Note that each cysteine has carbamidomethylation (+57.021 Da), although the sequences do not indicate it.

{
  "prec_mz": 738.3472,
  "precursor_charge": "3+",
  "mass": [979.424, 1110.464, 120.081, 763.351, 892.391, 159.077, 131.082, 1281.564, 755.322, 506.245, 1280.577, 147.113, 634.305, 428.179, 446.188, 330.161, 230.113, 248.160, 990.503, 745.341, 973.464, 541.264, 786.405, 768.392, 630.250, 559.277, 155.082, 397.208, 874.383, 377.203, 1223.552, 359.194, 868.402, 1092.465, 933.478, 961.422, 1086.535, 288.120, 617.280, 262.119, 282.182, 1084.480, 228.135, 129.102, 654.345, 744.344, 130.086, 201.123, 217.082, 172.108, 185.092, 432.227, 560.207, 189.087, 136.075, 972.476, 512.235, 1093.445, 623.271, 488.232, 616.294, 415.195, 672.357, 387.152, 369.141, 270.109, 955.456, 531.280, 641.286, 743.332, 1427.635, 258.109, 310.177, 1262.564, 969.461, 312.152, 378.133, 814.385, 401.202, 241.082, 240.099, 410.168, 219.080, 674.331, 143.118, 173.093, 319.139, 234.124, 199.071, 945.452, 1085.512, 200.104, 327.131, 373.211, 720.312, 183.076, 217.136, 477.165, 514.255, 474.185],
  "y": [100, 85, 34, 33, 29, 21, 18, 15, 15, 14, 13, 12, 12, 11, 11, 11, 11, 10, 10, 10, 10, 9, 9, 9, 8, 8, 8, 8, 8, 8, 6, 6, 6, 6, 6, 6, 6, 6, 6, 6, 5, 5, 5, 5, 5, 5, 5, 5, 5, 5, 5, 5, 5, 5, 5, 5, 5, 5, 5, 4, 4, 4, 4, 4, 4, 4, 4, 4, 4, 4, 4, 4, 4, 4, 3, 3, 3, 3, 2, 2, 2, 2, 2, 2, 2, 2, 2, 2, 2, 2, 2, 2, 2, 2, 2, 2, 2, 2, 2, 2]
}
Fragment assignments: immonium F (120.08), y1-H2O (129.10), y1-NH3 (130.09), a2 (131.08), y1 (147.11), AT-H2O internal (155.08), b2 (159.08), AT internal (173.09), TD-CO internal (189.09), TD-H2O internal (199.07), TD internal (217.08), MS internal (219.08), LN internal (228.14), b3 (230.11), NF-CO internal (234.12), EQ-H2O internal (240.10), y2 (248.16), EQ internal (258.11), NF internal (262.12), ATD-H2O internal (270.11), ATD internal (288.12), NFG internal (319.14), y3-H2O (359.19), EEQ-H2O internal (369.14), y3 (377.20), EEQ internal (387.15), ATDI internal (401.20), b5-H2O (428.18), LNFG internal (432.23), b5 (446.19), SEEQ internal (474.19), MSEE internal (477.17), y4-H2O (488.23), y4 (506.25), a6 (531.28), b6-H2O (541.26), b6 (559.28), y5-H2O (616.29), y5-NH3 (617.28), y5 (634.31), b7-H2O (654.35), b7 (672.36), y6-H2O (745.34), y6 (763.35), b8-H2O (768.39), b8 (786.41), y7-H2O (874.38), y7 (892.39), b9 (933.48), y8-H2O (961.42), b10-H2O (972.48), b10-NH3 (973.46), y8 (979.42), b10 (990.50), b11-NH3 (1086.54), y9-H2O (1092.47), y9-NH3 (1093.45), y9 (1110.46), y10 (1223.55), y11-H2O (1262.56), y11 (1280.58), y12 (1427.64)
Candidate peptides:
1. SAATDILNFGIMSEEQEETK | 0.99
Modified residues: none
Mass error: -0.3 ppm
Explained intensity: 79%
Observed mass: 2212.020 Da
Order not fixed by the main ion series: S1-A2, T4-D5

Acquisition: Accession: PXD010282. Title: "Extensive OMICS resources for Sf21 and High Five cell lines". The study's record names Spodoptera frugiperda and Trichoplusia ni. The sample: strain: High Five; material: cells; extract: tryptic peptides, high pH reversed-phase prefractionated; method: MaxQuant Andromeda peak list, HCD FTMS. Proteins were cut into peptides with trypsin. Fragment peaks have been charge-reduced to 1+ wherever their charge could be determined.